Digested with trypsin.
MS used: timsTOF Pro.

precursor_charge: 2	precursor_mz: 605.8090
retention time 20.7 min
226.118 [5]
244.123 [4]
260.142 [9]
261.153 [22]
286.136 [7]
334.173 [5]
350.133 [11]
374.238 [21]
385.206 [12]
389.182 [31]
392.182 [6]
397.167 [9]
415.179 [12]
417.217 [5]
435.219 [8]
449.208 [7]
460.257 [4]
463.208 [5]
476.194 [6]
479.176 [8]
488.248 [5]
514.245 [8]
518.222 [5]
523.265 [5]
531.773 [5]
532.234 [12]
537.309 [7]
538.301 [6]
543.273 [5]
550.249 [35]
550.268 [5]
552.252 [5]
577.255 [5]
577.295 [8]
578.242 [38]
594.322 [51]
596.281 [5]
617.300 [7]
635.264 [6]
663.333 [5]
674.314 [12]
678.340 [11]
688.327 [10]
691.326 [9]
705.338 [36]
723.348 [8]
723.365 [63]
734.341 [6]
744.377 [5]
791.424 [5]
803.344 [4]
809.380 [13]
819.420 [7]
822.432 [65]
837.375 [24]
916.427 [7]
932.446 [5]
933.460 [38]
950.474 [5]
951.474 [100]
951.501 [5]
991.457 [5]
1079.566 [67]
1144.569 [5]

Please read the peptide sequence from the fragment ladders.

Precursor at m/z 605.8090 and 2+, hence neutral mass 1209.603 Da.

From the C-terminus, the y series, with water plus one proton (19.018) as its origin:
y2 261.153: +242.135 = a gap consistent with E + L/I, or K + N
y3 374.238: +113.085 = L/I
y5 594.322: +220.084 = a gap consistent with G + Y
y6 723.365: +129.043 = E
y7 822.432: +99.067 = V
y8 951.474: +129.042 = E
y9 1079.566: +128.092 = K
Gap between the last y ion and the whole peptide (MH+): 131.04 = M

We read the b series from the N-terminus, starting from a proton (1.007):
b2 260.142: +259.135 = a gap consistent with K + M
b3 389.182: +129.040 = E
b4 488.248: +99.066 = V
b5 617.300: +129.052 = E
b6 674.314: +57.014 = G
b7 837.375: +163.061 = Y
From the last b ion up to MH+ less water: 355.23 = an unresolved gap

Reading, N- to C-terminus: MKEVEGYL(242.135 Da) (unresolved stretches are given as masses). L = Leu or Ile.

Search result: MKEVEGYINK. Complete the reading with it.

242.135 Da is NK, whose residues add up to 242.138.
Whole peptide: calculated 1209.606 Da, measured 1209.603.

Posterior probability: 0.99
Annotated peaks: 260.142 b2; 261.153 y2; 286.136 internal-VEG; 334.173 internal-GYI; 350.133 internal-EGY; 374.238 y3; 389.182 b3; 415.179 internal-EVEG; 460.257 a4; 488.248 b4; 531.773 y9-NH3^2; 577.295 y5-NH3; 594.322 y5; 617.300 b5; 674.314 b6; 723.365 y6; 809.380 a7; 822.432 y7; 837.375 b7; 932.446 b8-H2O; 933.460 y8-H2O; 951.474 y8; 1079.566 y9